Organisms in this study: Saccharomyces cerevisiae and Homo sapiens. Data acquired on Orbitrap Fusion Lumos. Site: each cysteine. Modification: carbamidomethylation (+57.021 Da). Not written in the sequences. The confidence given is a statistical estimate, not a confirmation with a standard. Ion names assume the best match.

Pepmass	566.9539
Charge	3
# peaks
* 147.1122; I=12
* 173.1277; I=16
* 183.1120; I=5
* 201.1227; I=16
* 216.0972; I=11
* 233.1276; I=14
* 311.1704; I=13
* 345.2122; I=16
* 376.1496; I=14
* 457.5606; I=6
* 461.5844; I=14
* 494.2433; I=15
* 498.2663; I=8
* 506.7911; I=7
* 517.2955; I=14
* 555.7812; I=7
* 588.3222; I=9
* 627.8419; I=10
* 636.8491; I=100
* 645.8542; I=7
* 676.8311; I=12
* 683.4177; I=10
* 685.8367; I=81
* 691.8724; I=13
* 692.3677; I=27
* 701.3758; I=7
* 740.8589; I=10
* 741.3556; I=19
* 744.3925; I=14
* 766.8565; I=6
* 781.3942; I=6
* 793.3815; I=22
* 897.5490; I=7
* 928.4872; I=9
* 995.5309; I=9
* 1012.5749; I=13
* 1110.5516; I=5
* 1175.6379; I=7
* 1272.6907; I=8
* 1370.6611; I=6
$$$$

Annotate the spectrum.
147.1122: y1
345.2122: y3
781.3942: y6
995.5309: y8
498.2663: y8²⁺
1110.5516: y9
555.7812: y9²⁺
1370.6611: y11
685.8367: y11²⁺
457.5606: y11³⁺
793.3815: y13²⁺
201.1227: b2
683.4177: y6-H3PO4
897.5490: y8-H3PO4
1012.5749: y9-H3PO4
506.7911: y9-H3PO4²⁺
1175.6379: y10-H3PO4
588.3222: y10-H3PO4²⁺
1272.6907: y11-H3PO4
636.8491: y11-H3PO4²⁺
676.8311: y11-H2O²⁺
740.8589: y12-H2O²⁺
741.3556: y12-NH3²⁺
744.3925: y13-H3PO4²⁺
183.1120: b2-H2O
311.1704: b3-H2O
173.1277: a2
216.0972: SQ internal
376.1496: PYD internal

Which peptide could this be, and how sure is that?
* LSQPYDTLLRS[+79.9663]PTK - 95%